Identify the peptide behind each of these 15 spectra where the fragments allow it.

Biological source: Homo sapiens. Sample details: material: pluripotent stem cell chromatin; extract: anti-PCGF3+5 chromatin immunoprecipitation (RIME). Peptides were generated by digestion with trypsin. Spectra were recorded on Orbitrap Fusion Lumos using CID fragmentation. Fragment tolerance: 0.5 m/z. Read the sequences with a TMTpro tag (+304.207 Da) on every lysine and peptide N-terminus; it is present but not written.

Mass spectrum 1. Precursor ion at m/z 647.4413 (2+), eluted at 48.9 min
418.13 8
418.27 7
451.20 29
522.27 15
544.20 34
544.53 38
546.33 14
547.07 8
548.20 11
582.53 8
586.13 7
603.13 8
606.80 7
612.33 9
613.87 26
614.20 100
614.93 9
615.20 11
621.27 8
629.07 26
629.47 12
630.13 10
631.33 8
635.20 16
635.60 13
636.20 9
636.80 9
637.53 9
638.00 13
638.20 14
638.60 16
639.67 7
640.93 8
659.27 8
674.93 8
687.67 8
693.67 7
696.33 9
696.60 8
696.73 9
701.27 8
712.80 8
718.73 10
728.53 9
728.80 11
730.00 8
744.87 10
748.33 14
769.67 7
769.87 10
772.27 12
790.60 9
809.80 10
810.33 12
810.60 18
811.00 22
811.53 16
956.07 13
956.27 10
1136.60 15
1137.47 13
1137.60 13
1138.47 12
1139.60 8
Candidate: GAIILAK, 40%
Explained peaks:
451.20 y1
635.20 y3
638.60 precursor-H2O^2+
522.27 y2
748.33 y4
546.33 b3
772.27 b5
659.27 b4

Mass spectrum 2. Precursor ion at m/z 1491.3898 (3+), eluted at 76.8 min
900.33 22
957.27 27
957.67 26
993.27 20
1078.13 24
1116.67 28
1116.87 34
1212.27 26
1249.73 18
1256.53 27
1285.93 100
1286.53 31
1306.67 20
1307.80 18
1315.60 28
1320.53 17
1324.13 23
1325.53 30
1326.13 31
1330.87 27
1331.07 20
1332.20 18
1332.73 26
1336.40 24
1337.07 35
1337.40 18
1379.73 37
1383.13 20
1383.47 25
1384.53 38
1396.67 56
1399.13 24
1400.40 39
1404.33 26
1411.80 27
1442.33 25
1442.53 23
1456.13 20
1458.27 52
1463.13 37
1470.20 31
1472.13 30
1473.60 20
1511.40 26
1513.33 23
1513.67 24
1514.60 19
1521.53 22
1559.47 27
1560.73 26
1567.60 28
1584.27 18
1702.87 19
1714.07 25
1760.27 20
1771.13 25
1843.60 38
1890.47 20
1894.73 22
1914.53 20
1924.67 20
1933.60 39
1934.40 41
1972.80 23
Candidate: no peptide assigned

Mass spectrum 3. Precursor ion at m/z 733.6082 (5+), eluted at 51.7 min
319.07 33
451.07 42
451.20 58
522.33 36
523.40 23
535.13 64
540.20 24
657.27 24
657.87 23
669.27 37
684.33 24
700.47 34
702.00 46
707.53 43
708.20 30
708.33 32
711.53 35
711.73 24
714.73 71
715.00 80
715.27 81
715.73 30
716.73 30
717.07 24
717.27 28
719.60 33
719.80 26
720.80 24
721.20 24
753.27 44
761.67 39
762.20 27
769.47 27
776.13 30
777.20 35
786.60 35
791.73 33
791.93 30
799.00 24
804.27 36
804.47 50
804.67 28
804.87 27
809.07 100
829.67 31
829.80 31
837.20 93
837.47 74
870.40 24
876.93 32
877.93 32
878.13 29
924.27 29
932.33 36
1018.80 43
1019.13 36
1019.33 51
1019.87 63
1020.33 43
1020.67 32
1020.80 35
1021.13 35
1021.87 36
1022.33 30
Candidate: not identified

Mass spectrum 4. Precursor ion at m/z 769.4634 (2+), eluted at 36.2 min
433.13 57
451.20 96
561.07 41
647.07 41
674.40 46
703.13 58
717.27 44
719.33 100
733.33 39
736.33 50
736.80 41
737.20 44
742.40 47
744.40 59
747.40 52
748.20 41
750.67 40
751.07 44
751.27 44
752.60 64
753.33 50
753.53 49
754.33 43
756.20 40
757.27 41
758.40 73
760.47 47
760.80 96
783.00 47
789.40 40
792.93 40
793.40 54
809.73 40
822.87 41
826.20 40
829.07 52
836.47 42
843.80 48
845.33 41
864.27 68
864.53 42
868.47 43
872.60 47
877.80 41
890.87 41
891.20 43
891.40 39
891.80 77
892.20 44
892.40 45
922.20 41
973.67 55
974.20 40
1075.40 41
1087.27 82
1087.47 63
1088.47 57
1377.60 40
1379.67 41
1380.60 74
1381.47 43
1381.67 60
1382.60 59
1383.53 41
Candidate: QQIANLDK, 45%
Explained peaks:
451.20 y1
864.27 y5
1087.47 b7
433.13 b1
793.40 y4
760.47 precursor-H2O^2+
674.40 b3

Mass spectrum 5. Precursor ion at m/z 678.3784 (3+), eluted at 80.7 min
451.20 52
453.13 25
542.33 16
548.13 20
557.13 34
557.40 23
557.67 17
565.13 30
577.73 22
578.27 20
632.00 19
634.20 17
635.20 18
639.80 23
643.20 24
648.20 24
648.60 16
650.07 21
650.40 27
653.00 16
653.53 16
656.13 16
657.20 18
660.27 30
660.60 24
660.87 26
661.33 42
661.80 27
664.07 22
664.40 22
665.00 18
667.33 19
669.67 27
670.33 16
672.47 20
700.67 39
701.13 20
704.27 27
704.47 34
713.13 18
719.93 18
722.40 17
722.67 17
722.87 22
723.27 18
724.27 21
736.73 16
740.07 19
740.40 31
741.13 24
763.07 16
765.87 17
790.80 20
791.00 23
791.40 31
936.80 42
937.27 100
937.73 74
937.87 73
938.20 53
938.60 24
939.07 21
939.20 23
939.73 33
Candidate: none found

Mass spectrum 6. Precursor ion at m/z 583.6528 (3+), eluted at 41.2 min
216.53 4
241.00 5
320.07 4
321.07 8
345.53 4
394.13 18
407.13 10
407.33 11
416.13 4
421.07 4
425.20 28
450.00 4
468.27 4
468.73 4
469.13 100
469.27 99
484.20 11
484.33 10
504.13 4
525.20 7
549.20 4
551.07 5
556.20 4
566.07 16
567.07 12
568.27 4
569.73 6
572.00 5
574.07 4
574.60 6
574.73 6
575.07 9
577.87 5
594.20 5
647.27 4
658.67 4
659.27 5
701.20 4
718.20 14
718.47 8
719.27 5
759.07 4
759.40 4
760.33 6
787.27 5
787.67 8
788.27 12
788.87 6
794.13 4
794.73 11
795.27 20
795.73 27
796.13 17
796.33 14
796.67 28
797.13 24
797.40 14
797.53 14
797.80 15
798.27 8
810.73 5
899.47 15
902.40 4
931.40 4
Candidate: EAAAALVEEETRR, 50%
Explained peaks:
788.27 b12^2+
407.33 b6-H2O^2+
718.47 b5
647.27 b4

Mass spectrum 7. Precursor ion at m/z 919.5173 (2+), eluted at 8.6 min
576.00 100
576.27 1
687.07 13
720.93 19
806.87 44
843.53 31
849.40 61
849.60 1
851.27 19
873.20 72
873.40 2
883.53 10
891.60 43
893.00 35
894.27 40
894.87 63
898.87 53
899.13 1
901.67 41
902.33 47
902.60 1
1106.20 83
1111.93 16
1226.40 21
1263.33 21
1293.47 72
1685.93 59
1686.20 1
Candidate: no reliable match

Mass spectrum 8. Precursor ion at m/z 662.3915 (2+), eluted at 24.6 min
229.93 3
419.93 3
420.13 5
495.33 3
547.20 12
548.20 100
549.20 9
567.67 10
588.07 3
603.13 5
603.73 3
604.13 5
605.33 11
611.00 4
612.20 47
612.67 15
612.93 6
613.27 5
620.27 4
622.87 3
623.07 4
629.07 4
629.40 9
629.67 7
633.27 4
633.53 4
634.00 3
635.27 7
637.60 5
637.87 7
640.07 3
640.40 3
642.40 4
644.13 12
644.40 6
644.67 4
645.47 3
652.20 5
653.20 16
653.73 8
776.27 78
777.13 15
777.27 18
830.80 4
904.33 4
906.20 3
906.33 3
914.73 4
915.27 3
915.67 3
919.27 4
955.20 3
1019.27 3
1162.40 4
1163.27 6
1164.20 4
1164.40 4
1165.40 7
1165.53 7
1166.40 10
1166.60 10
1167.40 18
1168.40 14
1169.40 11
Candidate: no peptide assigned

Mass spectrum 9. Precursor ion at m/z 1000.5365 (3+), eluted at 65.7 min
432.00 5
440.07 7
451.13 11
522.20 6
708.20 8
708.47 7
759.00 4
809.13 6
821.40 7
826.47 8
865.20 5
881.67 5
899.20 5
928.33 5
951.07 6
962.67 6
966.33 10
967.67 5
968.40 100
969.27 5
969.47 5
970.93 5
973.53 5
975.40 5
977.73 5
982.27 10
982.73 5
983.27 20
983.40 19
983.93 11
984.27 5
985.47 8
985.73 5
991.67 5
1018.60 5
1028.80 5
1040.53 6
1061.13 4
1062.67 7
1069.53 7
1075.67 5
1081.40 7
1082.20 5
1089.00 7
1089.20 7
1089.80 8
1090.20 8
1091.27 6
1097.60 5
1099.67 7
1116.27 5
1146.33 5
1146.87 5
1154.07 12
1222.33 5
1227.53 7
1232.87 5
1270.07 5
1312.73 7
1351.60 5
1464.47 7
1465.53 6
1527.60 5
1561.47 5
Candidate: unknown

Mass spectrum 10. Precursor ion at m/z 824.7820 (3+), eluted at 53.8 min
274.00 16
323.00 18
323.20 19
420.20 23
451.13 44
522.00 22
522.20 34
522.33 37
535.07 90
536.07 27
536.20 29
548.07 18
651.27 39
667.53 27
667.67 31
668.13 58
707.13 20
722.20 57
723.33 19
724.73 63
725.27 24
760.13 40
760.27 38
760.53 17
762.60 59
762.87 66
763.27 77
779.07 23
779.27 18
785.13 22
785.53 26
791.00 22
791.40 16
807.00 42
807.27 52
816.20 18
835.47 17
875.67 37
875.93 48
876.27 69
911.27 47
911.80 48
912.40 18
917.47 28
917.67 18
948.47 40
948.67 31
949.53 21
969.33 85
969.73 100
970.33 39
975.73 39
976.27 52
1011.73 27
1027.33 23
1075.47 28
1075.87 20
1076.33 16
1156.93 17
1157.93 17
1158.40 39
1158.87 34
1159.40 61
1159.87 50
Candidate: no confident match

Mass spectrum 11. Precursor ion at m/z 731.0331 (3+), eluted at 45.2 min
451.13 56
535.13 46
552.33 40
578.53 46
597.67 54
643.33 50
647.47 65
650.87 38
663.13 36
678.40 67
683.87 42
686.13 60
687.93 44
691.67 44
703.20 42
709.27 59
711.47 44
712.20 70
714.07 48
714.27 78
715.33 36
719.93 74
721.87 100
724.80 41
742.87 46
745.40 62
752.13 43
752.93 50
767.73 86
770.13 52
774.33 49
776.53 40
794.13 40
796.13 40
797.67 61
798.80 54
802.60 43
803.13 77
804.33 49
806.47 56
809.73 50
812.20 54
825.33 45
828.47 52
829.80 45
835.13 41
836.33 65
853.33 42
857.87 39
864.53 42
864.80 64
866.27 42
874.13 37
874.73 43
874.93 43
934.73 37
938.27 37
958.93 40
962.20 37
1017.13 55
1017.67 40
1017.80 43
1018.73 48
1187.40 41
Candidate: none found

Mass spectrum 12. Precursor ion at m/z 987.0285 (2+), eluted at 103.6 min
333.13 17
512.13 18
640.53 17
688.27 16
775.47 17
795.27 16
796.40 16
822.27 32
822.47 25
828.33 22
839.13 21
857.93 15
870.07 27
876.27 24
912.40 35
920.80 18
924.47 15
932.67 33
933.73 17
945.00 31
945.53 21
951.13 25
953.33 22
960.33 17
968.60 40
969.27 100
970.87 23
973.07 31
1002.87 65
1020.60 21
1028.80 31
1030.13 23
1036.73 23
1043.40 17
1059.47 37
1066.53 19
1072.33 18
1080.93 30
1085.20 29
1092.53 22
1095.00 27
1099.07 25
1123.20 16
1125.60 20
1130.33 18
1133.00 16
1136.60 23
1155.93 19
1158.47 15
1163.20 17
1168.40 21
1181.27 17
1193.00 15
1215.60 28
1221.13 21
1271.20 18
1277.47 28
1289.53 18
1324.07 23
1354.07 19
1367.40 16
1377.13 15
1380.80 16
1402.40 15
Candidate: not identified

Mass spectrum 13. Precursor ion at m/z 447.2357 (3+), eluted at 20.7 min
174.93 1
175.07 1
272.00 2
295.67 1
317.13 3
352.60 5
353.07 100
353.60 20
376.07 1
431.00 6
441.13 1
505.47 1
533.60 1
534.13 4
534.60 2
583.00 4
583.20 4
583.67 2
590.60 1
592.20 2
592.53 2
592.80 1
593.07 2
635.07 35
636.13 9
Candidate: REDPSFER, 45%
Explained peaks:
353.07 b3^2+
635.07 y5
636.13 y5 iso1
431.00 y7-H2O^2+
583.20 b7^2+

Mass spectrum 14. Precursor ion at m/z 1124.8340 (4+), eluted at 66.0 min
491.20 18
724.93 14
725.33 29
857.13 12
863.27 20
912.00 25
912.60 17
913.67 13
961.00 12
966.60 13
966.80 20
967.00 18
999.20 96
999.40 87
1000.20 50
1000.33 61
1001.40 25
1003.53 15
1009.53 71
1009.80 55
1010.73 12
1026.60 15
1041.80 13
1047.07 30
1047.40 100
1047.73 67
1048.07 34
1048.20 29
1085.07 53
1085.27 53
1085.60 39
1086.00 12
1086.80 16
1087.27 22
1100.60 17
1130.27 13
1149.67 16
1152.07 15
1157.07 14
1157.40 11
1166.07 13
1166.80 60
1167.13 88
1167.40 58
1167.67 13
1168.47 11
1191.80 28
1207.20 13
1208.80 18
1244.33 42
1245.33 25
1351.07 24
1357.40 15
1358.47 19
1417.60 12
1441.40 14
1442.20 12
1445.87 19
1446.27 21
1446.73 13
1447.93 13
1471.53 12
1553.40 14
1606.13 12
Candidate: ADAQQNKFNKDQQSAFYEILNMPNLNEEQR, 90%
Intensity explained: 31%
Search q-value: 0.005
From protein: Immunoglobulin G-binding protein A (spa, P38507)
Explained peaks:
1047.40 b19^3+
999.20 y8
1009.53 b18^3+
1166.80 b22^3+
1085.07 b20^3+
1244.33 y10
1245.33 y10 iso1
1087.27 b11^2+
863.27 b15^3+
491.20 b2
1357.40 y11
1441.40 b29^3+
966.60 b17^3+
1130.27 y9

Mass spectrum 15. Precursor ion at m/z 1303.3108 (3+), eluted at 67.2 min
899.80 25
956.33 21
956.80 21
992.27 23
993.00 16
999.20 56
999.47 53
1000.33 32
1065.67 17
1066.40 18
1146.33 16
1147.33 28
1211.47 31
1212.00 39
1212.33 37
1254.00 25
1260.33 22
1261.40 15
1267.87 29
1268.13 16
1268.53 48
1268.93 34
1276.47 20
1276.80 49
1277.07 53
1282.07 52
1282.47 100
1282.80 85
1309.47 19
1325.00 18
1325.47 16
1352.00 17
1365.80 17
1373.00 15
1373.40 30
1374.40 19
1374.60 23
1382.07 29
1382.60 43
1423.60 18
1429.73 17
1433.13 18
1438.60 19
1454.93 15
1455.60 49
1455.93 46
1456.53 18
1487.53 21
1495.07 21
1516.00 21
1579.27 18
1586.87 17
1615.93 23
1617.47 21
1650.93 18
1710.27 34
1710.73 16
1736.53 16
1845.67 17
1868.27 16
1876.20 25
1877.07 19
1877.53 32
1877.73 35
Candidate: ADNNFNKEQQNAFYEILNM(+15.99)PNLNEEQR, 90%
Intensity explained: 22%
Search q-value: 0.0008
From protein: Immunoglobulin G-binding protein A (spa, P38507)
Explained peaks:
999.20 y8
1268.53 b16^2+
1212.00 b15^2+
1373.40 y11
1382.07 b18^2+
1147.33 b14^2+
1260.33 y10
1617.47 b22^2+
956.33 b11^2+
1374.40 y11 iso1
1325.00 b17^2+
1065.67 b13^2+
1146.33 y9
1261.40 y10 iso1
1454.93 b19^2+